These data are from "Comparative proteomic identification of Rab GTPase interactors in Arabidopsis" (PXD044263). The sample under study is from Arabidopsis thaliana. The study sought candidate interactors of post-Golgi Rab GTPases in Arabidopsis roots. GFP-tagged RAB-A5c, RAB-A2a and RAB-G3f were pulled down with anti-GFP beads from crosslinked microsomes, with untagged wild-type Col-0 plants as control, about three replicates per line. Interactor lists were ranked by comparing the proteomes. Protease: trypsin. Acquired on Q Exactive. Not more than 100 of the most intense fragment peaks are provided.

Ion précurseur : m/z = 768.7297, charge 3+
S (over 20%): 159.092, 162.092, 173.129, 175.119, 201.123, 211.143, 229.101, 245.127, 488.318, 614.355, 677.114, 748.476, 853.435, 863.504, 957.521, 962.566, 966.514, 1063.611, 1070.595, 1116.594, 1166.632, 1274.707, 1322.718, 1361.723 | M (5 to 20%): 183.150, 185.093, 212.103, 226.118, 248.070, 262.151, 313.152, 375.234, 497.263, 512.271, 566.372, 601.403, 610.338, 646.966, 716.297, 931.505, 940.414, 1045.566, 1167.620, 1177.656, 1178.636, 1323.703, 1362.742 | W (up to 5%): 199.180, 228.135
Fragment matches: 175.119 y1 | 262.151 y2 | 375.234 y3 | 488.318 y4 | 601.403 y5 | 748.476 y6 | 863.504 y7 | 962.566 y8 | 1063.611 y9 | 1177.656 y10 | 1274.707 y11 | 248.070 b2 | 716.297 b7 | 245.127 y2-17 | 173.129 internal TV-28 | 185.093 internal PS | 201.123 internal TV | 212.103 internal PN | 228.135 internal VQ | 313.152 internal PNT
Possible sequences: {"SC[Carbamidomethyl]QGPSVQVSPNTVDFILISR": "99%"}
PTMs: carbamidomethylation on C2
Calculated monoisotopic mass: 2303.1580 Da
Precursor error: +4.0 ppm
Intensity explained: 51%
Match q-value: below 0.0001
Neutral mass: 2303.167 Da
Order not fixed by the main ion series: S1-C2, Q3-V7, Q8-S10